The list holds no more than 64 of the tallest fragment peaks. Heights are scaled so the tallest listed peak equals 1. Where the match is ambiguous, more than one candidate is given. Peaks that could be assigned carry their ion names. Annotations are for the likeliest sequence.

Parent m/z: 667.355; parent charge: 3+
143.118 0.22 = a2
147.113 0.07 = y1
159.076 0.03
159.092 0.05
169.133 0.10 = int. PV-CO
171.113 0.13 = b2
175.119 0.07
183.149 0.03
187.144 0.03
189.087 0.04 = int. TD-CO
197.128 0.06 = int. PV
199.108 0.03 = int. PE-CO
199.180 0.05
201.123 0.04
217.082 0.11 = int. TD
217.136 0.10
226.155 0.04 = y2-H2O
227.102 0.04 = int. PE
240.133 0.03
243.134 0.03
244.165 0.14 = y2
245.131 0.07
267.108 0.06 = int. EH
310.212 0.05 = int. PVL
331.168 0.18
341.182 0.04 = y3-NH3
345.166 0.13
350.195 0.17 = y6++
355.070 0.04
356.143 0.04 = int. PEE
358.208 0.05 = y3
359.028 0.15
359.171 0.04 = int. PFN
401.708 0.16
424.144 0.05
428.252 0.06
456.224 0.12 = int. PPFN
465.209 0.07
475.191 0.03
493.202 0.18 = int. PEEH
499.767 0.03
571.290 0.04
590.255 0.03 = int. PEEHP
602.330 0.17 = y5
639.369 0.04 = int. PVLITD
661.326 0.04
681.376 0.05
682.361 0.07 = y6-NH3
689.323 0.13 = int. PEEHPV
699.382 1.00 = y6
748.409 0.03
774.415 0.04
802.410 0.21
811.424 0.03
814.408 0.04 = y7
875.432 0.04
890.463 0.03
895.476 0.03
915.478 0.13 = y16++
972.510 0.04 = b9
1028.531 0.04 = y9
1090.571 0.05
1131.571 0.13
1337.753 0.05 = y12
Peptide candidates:
1. VAPEEHPVLITDPPFNPK	99%
Mods: none | Molecular formula: C93H142N22O27 | Calculated mass: 1999.0415 Da | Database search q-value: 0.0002 | Stretches of unproven order: V1-A2, P3-H6, P7-L9, I10-T11, P14-F15

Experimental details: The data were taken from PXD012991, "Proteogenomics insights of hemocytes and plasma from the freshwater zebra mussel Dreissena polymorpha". Sampled organism(s): Dreissena polymorpha. The protease used was trypsin. The data come from Q Exactive.